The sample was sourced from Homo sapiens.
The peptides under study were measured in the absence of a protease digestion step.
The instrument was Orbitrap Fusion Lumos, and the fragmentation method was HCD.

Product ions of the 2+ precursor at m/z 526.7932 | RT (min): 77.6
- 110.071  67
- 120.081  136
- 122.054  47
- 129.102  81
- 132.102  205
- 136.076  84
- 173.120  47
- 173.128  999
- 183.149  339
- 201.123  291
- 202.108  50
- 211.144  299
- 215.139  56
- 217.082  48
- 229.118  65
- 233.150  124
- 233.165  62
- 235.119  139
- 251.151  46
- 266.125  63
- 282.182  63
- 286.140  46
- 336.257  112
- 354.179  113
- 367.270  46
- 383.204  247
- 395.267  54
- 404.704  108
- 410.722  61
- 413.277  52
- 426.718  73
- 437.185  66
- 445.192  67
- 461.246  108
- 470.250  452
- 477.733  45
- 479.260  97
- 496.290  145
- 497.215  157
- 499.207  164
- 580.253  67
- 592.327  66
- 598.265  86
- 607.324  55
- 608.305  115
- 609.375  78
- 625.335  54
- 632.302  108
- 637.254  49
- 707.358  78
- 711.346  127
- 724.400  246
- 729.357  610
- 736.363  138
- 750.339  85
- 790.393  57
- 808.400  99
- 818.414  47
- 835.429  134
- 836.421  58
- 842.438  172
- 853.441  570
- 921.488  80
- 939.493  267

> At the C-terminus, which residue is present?
Leucine or isoleucine (L/I)

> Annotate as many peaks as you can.
y_1 at 132.102, y_2 at 233.150, y_5 at 632.302, y_6 at 729.357, y_7 at 842.438, y_8 at 939.493, y_8(2+) at 470.250, b_2 at 211.144, b_7(2+) at 410.722, b_8 at 921.488, b_8(2+) at 461.246, y_2-H2O at 215.139, y_6-H2O at 711.346, a_2 at 183.149, PHFD internal at 497.215, PLPHF internal at 592.327, PHFDT internal at 598.265, imm. H at 110.071, imm. F at 120.081

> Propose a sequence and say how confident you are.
{"LPLPHFDTI": 0.99}
Likely co-fragmented peptide: SLEDILHQV, 2+, precursor 527.28. Ions: b_2 at 201.123, y_3 at 383.204, b_4 at 445.192, y_4 at 496.290, y_5 at 609.375, y_6 at 724.400, y_7 at 853.441